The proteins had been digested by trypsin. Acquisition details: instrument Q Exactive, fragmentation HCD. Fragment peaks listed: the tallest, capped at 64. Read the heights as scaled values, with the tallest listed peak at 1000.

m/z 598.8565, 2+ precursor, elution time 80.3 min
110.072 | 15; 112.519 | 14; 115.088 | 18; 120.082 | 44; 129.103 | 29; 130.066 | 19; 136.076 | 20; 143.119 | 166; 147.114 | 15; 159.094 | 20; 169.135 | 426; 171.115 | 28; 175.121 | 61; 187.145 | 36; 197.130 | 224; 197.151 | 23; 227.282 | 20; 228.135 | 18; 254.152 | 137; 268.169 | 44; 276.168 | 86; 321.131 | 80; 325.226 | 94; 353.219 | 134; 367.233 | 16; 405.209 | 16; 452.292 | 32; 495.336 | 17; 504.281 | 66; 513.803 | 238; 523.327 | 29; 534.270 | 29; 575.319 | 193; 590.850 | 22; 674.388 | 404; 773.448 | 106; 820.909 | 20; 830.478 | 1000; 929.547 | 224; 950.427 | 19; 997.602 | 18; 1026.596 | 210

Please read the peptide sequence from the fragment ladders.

The precursor m/z of 598.8565 at charge 2+ translates to a neutral mass of 1195.698 Da.

The y ladder begins at 19.018 (water plus a proton) and is read from the C-terminus:
y1 175.121: +156.103 = R
y2 276.168: +101.047 = T
y3 405.209: +129.041 = E
y4 504.281: +99.072 = V
y5 575.319: +71.038 = A
y6 674.388: +99.069 = V
y7 773.448: +99.060 = V
y8 830.478: +57.030 = G
y9 929.547: +99.069 = V
y10 1026.596: +97.049 = P
Step from the final y ion to the whole peptide (MH+): 170.11 = perhaps A + V, or G + L/I (order unknown)

b series from the N-terminal end, starting value H+ (1.007):
b2 171.115: +170.108 = perhaps A + V, or G + L/I (order unknown)
b3 268.169: +97.054 = P
b4 367.233: +99.064 = V
b 523.327: +156.094 = perhaps R, or G + V (order unknown)

That gives <gap 170.108>PVGVVAVETR; these steps do not settle the rest.

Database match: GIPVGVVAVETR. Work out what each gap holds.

The gap of 170.108 is GI, calculated 170.106.
Peptide mass: 1195.692 Da (calculated).

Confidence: secure
Marked peaks: a2 = 143.119; int. PV-CO = 169.135; b2 = 171.115; y1 = 175.121; int. PV = 197.130; int. PVG = 254.152; b3 = 268.169; y2 = 276.168; int. PVGV = 353.219; b4 = 367.233; y3 = 405.209; int. PVGVV = 452.292; y4 = 504.281; y10²⁺ = 513.803; b6 = 523.327; y5 = 575.319; y6 = 674.388; y7 = 773.448; y8 = 830.478; y9 = 929.547; y10 = 1026.596